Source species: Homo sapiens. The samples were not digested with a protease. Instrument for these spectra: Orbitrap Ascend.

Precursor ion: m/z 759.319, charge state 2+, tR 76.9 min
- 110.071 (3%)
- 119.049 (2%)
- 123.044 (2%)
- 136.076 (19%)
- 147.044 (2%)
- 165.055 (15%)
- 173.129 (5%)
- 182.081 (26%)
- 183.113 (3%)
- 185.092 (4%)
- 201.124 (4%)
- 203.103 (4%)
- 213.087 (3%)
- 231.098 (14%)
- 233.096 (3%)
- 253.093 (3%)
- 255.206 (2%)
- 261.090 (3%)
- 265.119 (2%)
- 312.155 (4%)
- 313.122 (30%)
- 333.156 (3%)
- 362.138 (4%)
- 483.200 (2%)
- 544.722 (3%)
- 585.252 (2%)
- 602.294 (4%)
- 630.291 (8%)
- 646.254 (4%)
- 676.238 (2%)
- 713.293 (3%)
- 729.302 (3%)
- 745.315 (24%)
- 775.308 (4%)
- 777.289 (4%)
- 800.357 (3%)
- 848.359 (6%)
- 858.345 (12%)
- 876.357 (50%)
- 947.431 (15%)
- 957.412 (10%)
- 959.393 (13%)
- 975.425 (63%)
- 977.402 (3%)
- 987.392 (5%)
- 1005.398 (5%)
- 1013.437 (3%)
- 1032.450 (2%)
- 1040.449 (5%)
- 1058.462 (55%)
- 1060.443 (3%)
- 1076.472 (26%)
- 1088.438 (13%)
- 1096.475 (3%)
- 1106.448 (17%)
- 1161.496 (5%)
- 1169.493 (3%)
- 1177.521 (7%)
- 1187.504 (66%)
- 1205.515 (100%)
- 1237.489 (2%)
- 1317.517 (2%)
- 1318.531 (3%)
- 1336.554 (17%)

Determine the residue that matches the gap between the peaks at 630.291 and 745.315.
Observed difference: 115.024. Matching residue: aspartate (D). Residue mass: 115.027.

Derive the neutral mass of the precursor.
With 1.00728 as the proton mass, (m/z − 1.00728) × 2 = 1516.623 Da.

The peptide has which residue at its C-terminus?
That is tyrosine (Y).

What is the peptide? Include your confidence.
VTEYHDMVTEMY (confident)

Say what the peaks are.
182.081,y1
313.122,y2
1317.517,y10
201.124,b2
630.291,b5
745.315,b6
876.357,b7
975.425,b8
1076.472,b9
1205.515,b10
1336.554,b11
183.113,b2-H2O
312.155,b3-H2O
858.345,b7-H2O
957.412,b8-H2O
1058.462,b9-H2O
1187.504,b10-H2O
173.129,a2
602.294,a5
848.359,a7
947.431,a8
1177.521,a10
203.103,internal TE-CO
213.087,internal TE-H2O
231.098,internal TE
233.096,internal EM-CO
253.093,internal HD
261.090,internal EM
362.138,internal TEM
483.200,internal HDMV
110.071,H immonium
136.076,Y immonium
1318.531,y10 isotope

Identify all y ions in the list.
y1, y2 and y10.

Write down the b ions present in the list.
b2, b5, b6, b7, b8, b9, b10 and b11.